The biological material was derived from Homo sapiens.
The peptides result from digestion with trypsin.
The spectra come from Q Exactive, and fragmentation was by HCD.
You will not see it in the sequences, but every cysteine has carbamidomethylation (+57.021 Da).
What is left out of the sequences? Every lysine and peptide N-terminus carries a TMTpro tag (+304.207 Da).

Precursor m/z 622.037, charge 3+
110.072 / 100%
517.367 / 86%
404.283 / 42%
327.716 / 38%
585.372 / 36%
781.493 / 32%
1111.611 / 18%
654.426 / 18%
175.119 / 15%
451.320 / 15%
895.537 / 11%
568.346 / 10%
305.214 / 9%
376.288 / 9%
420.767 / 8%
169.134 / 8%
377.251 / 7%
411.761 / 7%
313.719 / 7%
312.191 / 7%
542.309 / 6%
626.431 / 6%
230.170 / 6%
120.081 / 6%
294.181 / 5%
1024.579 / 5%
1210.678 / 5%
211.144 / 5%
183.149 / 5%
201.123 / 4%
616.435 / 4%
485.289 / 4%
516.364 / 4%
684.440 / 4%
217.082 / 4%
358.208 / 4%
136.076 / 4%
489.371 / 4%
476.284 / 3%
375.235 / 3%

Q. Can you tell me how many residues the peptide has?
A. 14 amino acid residues.

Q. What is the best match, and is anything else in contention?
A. VLHVSENPVPLTVR (confidence 99%)

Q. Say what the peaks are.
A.
* 110.072 = immonium H
* 517.367 = b2
* 404.283 = b1
* 327.716 = b3^2
* 585.372 = y5
* 781.493 = y7
* 1111.611 = y10
* 654.426 = b3
* 175.119 = y1
* 895.537 = y8
* 568.346 = y5-NH3
* 305.214 = intact tag
* 376.288 = a1
* 420.767 = b5^2
* 377.251 = b4^2
* 411.761 = b5-H2O^2
* 312.191 = int. PLT
* 542.309 = b7^2
* 626.431 = a3
* 294.181 = int. PVP
* 1024.579 = y9
* 1210.678 = y11
* 211.144 = int. PL
* 183.149 = int. PL-CO
* 201.123 = int. TV
* 485.289 = b6^2
* 684.440 = y6
* 217.082 = int. SE
* 358.208 = y3-NH3
* 489.371 = a2
* 476.284 = b6-H2O^2
* 375.235 = y3

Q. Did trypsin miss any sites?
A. Zero.

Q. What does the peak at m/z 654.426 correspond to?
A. m/z 654.426 is labelled b3, which refers to the first 3 residues (VLH), charge 1+.

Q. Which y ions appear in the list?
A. y1, y3, y5, y6, y7, y8, y9, y10 and y11.